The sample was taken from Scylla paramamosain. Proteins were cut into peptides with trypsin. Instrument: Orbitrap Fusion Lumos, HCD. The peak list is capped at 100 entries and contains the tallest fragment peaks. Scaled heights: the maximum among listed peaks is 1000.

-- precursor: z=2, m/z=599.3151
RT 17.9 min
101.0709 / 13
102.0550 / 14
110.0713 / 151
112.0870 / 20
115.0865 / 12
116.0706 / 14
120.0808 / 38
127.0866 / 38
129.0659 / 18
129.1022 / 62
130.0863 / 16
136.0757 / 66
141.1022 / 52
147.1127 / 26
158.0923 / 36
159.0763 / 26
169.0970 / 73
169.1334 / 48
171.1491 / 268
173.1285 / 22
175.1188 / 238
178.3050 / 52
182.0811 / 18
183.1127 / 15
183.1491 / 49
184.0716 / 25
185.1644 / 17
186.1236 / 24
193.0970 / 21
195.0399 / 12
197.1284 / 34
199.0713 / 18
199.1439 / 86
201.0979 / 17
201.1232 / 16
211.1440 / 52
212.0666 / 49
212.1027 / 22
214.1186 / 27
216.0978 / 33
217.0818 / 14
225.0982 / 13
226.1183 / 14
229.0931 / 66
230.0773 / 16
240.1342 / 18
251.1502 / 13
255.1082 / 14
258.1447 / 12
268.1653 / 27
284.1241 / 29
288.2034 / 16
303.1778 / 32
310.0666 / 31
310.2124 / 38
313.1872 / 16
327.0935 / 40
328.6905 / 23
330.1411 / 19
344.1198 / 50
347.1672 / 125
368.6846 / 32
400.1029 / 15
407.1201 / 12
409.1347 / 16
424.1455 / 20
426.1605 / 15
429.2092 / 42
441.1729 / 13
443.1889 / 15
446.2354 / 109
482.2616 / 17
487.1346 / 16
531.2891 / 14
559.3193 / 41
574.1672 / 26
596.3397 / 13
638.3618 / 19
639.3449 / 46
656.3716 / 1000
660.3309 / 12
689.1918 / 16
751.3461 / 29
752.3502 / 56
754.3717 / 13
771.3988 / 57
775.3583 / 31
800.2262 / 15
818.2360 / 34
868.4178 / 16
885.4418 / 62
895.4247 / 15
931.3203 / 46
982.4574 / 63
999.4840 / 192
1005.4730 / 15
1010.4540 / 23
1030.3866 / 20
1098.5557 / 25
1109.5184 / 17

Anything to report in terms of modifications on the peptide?
No modifications to list.

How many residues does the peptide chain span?
Number of residues: 11.

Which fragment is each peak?
175.1188 -> y1; 347.1672 -> y3; 446.2354 -> y4; 559.3193 -> y5; 656.3716 -> y6; 328.6905 -> y6^2+; 771.3988 -> y7; 885.4418 -> y8; 999.4840 -> y9; 1098.5557 -> y10; 199.1439 -> b2; 313.1872 -> b3; 158.0923 -> y1-NH3; 330.1411 -> y3-NH3; 429.2092 -> y4-NH3; 638.3618 -> y6-H2O; 639.3449 -> y6-NH3; 754.3717 -> y7-NH3; 868.4178 -> y8-NH3; 982.4574 -> y9-NH3; 171.1491 -> a2; 183.1491 -> int(PI-CO); 186.1236 -> int(VN-CO); 201.0979 -> int(NN-CO); 211.1440 -> int(PI); 214.1186 -> int(VN); 229.0931 -> int(NN); 230.0773 -> int(ND); 310.2124 -> int(PIV); 344.1198 -> int(NND); 441.1729 -> int(NNDP); 443.1889 -> int(VNND); 482.2616 -> int(PIVGD); 112.0870 -> imm(R-NH3)

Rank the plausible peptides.
1. VVNNDPIVGDR, 99%

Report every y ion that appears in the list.
y1, y3, y4, y5, y6, y7, y8, y9 and y10.

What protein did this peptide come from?
Alpha-1,4 glucan phosphorylase (O3P69_009645, A0AAW0SUC6), residues 630 to 640.